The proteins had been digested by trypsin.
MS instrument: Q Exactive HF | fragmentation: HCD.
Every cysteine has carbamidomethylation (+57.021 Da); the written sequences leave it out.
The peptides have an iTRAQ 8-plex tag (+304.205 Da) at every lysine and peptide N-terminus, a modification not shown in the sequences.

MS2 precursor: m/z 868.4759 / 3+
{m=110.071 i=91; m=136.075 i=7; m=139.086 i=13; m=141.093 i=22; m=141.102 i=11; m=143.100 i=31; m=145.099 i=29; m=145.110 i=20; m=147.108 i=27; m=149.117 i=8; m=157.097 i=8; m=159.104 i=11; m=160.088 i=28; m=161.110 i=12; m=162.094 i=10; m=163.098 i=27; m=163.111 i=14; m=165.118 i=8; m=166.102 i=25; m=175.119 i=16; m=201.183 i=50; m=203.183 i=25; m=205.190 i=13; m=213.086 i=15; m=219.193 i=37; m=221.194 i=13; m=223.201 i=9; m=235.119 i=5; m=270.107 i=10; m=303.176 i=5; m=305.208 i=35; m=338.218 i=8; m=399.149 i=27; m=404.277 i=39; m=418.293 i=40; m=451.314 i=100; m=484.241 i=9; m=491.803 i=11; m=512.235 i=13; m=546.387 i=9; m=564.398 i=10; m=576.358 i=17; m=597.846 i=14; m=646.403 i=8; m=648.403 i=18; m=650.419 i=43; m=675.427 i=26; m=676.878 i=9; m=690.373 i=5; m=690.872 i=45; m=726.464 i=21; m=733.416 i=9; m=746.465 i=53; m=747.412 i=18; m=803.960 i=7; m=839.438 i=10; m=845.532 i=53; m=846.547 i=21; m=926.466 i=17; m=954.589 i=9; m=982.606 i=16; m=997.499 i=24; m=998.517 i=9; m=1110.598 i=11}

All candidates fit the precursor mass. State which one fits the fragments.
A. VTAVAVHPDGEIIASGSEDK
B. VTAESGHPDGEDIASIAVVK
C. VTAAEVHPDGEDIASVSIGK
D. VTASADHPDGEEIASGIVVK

VTAVAVHPDGEIIASGSEDK (A). For the b and y ions, the match counts are 16 for A, 3 for B, 3 for C and 3 for D.

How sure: secure
Annotation: 451.314 = y1+; 110.071 = Imm-H; 746.465 = b5+; 845.532 = b6+; 690.872 = b11++; 404.277 = b1+; 399.149 = internal PDGE; 675.427 = b4+; 997.499 = y7+; 747.412 = b12++; 926.466 = y6+; 576.358 = b3+; 982.606 = b7+; 213.086 = internal PD; 597.846 = b9++; 512.235 = internal PDGEI; 491.803 = b7++; 1110.598 = y8+; 839.438 = y5+; 270.107 = internal PDG; 803.960 = b13++; 235.119 = internal HP